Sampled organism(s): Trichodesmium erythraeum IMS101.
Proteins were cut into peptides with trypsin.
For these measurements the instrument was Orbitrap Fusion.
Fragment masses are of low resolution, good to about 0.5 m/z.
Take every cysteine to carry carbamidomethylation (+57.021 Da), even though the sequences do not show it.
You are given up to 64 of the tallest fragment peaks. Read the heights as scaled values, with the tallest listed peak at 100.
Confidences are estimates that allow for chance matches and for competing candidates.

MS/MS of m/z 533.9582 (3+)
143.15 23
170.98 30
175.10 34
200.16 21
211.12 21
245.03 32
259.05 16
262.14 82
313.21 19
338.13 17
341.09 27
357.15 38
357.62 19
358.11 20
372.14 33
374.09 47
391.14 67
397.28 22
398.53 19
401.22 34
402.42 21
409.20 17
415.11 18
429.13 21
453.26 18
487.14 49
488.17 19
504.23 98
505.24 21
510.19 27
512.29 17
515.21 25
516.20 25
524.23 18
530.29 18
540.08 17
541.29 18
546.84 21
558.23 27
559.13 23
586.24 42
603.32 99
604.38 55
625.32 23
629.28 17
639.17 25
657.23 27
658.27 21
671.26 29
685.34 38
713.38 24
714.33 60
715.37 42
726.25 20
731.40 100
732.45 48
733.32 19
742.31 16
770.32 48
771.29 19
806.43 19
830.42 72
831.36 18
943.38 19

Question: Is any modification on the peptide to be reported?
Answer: Negative.

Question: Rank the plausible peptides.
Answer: VAIDEELVQVLESR - 99%

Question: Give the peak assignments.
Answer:
731.40  y6
603.32  y5
504.23  y4
262.14  y2
830.42  y7
391.14  y3
770.32  b7
732.45  y6 iso1
175.10  y1
170.98  b2
657.23  b6
510.19  b5-H2O
713.38  b13++ or y6-H2O
505.24  y4 iso1
771.29  b7 iso1
943.38  y8
831.36  y7 iso1
629.28  a6

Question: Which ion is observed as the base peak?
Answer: Peak m/z 731.40 -> y6: the last 6 residues (QVLESR), charge 1+.

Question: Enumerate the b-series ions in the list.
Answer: b2, b6 and b7.

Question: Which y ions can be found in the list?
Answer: y1, y2, y3, y4, y5, y6, y7 and y8.